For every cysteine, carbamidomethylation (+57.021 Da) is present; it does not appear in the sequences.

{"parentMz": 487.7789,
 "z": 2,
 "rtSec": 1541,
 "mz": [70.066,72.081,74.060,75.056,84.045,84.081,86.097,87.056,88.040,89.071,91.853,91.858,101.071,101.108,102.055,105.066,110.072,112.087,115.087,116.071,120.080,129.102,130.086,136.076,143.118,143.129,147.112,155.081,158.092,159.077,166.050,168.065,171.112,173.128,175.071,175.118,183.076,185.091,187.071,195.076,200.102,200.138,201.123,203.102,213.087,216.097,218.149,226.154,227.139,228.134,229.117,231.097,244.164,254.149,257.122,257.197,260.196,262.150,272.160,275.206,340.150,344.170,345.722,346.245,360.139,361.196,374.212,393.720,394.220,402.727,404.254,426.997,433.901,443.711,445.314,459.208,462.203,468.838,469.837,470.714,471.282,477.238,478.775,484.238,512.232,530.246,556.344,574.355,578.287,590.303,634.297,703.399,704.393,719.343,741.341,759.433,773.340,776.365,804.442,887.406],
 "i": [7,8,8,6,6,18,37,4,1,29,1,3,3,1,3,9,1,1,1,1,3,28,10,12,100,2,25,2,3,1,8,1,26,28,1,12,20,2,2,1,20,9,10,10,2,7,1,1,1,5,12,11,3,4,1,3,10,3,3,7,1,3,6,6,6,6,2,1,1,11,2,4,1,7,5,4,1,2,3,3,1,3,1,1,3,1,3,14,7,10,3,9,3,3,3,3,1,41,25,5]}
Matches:
- GITEEVAKK | 0.99
Molecular formula: C42H75N11O15; Calculated monoisotopic mass: 973.5444 Da; Precursor mass error: -1.2 ppm; Intensity explained: 49%; Bonds covered: 7 of 8; Observed mass: 973.543 Da
Fragment annotation: 72.081 imm(V), 74.060 imm(T), 84.045 imm(E-H2O), 84.081 imm(K-NH3), 86.097 imm(L/I), 101.108 imm(K), 102.055 imm(E), 129.102 y1-H2O, 130.086 y1-NH3, 143.118 a2, 147.112 y1, 171.112 b2, 244.164 a3, 254.149 b3-H2O, 257.197 y2-H2O, 272.160 b3, 275.206 y2, 346.245 y3, 360.139 int. TEE, 393.720 y7-H2O²⁺, 402.727 y7²⁺, 445.314 y4, 459.208 int. TEEV, 478.775 precursor-H2O²⁺, 512.232 b5-H2O, 530.246 b5, 556.344 y5-H2O, 574.355 y5, 703.399 y6, 804.442 y7

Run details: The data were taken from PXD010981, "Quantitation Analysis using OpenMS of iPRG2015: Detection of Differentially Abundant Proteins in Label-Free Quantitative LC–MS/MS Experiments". Sample from Saccharomyces cerevisiae. Protein digestion was performed with trypsin. Note that the data were acquired on Q Exactive with HCD fragmentation.